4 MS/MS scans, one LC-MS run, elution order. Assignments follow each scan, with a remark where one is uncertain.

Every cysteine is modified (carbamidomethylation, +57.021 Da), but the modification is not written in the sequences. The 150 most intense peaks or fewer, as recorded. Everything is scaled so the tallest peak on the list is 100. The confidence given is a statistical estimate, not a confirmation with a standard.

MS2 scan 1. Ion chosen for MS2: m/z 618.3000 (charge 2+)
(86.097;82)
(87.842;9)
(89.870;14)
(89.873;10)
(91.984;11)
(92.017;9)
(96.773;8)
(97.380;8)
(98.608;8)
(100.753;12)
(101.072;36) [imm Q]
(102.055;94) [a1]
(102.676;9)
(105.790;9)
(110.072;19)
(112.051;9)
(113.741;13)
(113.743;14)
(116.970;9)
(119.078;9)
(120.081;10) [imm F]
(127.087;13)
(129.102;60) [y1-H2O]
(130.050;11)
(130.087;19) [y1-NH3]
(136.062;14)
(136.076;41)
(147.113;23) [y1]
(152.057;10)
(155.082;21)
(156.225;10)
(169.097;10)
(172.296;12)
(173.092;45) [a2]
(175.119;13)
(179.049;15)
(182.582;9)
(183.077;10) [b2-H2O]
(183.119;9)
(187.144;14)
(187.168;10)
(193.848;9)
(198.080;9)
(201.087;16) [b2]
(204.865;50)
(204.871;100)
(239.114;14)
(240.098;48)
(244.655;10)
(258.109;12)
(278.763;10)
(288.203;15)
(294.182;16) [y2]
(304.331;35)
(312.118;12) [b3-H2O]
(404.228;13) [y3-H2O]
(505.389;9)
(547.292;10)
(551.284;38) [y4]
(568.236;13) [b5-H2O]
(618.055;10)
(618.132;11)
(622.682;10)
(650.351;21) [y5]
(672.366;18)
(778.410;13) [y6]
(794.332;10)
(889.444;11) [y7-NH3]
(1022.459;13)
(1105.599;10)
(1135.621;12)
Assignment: EAEQQVEQFK [98%]
Mods: none
Monoisotopic mass: 1234.5830 Da
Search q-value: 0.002
Observed mass: 1234.585 Da

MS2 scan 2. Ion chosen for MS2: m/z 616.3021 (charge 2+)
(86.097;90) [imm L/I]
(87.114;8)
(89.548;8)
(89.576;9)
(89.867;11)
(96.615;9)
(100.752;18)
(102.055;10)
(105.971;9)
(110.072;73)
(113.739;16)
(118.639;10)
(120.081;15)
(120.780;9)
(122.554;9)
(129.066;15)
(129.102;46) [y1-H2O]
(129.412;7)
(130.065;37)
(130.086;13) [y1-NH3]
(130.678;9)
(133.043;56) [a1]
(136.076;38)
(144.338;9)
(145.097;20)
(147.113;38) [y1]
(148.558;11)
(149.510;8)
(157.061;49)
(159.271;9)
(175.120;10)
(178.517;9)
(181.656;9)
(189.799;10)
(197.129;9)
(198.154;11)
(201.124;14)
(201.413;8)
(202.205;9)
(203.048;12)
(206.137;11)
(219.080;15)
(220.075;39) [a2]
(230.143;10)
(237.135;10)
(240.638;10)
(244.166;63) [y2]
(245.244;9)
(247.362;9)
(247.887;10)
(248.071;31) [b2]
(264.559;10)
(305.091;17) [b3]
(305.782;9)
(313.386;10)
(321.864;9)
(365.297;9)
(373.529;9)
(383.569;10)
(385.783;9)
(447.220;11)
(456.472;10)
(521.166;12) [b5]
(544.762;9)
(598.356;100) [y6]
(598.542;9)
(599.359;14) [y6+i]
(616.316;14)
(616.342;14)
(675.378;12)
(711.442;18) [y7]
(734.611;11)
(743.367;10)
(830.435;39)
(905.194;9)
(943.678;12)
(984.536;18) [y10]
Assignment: CSGTDIPGSLPK [80%] / none of these [20%]
Observed mass: 1230.590 Da

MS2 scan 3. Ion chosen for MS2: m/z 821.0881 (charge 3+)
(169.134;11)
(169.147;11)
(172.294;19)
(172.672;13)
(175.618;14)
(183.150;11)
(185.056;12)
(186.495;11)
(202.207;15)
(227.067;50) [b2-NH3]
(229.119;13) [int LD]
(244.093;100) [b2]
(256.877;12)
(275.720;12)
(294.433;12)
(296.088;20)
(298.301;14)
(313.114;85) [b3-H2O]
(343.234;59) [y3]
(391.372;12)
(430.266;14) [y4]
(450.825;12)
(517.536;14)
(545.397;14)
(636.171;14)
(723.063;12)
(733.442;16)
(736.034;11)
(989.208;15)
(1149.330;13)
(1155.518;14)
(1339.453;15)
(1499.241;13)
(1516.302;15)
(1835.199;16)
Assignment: DQSVLDIATSEEMRELLTSPVK [60%] / none of these [40%]
Observed mass: 2460.242 Da

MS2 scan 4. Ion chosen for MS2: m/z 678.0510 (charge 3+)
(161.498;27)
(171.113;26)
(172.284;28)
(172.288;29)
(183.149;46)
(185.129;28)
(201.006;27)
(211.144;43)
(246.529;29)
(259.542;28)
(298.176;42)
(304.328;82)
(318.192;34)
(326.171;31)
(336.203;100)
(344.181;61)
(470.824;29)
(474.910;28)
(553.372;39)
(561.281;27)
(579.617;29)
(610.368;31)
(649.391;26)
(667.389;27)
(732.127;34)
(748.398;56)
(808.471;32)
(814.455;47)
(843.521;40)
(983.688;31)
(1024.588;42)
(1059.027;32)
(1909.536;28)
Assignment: no confident match
Observed mass: 2031.131 Da

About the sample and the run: Proteolytic enzyme: trypsin. Which instrument? Q Exactive.